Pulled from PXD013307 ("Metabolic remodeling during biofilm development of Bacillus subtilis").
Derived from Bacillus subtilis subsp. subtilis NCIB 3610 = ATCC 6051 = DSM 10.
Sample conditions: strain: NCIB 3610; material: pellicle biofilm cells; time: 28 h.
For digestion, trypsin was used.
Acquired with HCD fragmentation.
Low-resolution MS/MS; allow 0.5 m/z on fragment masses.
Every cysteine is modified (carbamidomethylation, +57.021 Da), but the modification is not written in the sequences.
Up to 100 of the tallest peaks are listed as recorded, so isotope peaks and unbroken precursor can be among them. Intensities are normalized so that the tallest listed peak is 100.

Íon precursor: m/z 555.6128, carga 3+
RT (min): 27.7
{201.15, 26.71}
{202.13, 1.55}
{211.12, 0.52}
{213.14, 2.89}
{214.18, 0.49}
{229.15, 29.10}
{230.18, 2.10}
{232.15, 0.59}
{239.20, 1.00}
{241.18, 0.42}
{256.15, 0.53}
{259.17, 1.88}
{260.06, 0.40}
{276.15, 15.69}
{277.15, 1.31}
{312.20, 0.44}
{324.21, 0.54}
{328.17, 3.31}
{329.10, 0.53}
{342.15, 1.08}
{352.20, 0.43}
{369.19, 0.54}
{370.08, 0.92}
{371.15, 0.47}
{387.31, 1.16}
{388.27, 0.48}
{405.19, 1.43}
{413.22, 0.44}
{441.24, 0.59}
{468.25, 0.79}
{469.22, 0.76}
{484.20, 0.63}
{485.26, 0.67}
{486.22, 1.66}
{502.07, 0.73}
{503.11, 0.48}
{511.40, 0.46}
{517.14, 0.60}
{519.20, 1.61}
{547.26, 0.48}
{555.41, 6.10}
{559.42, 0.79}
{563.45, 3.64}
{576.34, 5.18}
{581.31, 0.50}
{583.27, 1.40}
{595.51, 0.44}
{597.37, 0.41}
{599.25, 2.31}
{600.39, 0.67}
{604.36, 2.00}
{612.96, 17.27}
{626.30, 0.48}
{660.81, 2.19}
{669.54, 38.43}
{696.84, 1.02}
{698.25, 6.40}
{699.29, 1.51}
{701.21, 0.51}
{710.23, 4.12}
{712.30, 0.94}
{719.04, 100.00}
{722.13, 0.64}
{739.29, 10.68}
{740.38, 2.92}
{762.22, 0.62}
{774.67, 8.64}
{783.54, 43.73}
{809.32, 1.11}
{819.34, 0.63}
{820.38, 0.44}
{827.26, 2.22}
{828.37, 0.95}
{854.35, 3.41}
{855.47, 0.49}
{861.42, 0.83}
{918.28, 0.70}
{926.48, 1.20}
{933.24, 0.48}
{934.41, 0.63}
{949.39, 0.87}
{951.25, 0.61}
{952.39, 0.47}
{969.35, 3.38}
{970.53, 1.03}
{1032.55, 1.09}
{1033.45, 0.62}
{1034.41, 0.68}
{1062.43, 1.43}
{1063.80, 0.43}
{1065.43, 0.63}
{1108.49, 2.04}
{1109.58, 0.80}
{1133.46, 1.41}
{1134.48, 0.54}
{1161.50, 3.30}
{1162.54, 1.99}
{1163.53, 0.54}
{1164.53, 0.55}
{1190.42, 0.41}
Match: VEVIVRDDYGNETR
Confidence: 0.99
Next best: none found
PTMs: none | Intensity explained: 78% | Cleavages seen: 10 of 13 | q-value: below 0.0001 | Observed mass: 1663.817 Da | Residues the ladder does not order: G10-E12, T13-R14
Peaks accounted for:
719.04,y12(2+)
783.54,y13(2+)
669.54,y11(2+)
229.15,b2
201.15,a2
612.96,y10(2+)
276.15,y2
739.29,y6
774.67,y13-H2O(2+) or y13-NH3(2+)
576.34,y5
563.45,y9(2+)
854.35,y7
969.35,y8
328.17,b3
740.38,y6 13C
1108.49,y9-NH3
970.53,y8 13C
1109.58,y9-NH3 13C
855.47,y7 13C